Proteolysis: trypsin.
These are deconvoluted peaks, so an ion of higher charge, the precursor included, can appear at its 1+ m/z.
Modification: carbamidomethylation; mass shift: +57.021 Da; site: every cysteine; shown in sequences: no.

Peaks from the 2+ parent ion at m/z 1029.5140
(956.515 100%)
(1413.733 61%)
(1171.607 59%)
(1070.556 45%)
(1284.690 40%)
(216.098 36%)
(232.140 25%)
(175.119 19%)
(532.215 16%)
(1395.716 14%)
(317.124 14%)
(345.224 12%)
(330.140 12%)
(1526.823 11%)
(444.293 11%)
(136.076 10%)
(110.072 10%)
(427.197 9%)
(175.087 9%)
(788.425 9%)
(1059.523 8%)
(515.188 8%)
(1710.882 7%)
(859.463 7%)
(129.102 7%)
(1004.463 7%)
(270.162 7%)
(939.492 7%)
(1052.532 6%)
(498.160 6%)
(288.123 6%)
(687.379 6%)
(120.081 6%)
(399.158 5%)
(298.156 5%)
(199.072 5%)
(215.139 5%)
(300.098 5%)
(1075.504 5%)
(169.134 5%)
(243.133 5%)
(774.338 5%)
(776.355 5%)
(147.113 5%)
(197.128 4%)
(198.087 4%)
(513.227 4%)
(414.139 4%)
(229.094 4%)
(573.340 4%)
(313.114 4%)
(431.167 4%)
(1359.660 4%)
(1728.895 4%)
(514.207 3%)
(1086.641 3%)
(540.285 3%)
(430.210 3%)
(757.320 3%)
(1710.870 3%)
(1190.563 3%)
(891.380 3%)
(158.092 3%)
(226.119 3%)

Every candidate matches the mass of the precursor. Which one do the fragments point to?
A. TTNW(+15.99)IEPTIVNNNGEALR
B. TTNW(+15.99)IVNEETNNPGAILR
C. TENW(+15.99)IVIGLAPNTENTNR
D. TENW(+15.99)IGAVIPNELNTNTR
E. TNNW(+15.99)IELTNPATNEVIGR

E; TNNW(+15.99)IELTNPATNEVIGR. Matching the b and y ions to the spectrum gives 2 for A, 1 for B, 1 for C, 2 for D and 19 for E.

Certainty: 0.90
Identified fragments: 158.09 (y1-NH3) | 175.12 (y1) | 197.13 (internal-LT-H2O) | 198.09 (b2-H2O) | 199.07 (b2-NH3) | 215.14 (internal-LT) | 216.10 (b2) | 229.09 (internal-NN) | 232.14 (y2) | 243.13 (internal-IE) | 313.11 (b3-NH3) | 317.12 (internal-NW(+15.99)) | 330.14 (b3) | 345.22 (y3) | 430.21 (internal-NW(+15.99)I) | 431.17 (internal-NNW(+15.99)) | 444.29 (y4) | 513.23 (internal-PATNE) | 514.21 (b4-H2O) | 515.19 (b4-NH3) | 532.22 (b4) | 573.34 (y5) | 687.38 (y6) | 757.32 (b6-NH3) | 774.34 (b6) | 788.43 (y7) | 859.46 (y8) | 939.49 (y9-NH3) | 956.52 (y9) | 1070.56 (y10) | 1171.61 (y11) | 1284.69 (y12) | 1395.72 (y13-H2O) | 1413.73 (y13) | 1526.82 (y14) | 1710.88 (y15-H2O) | 1728.90 (y15)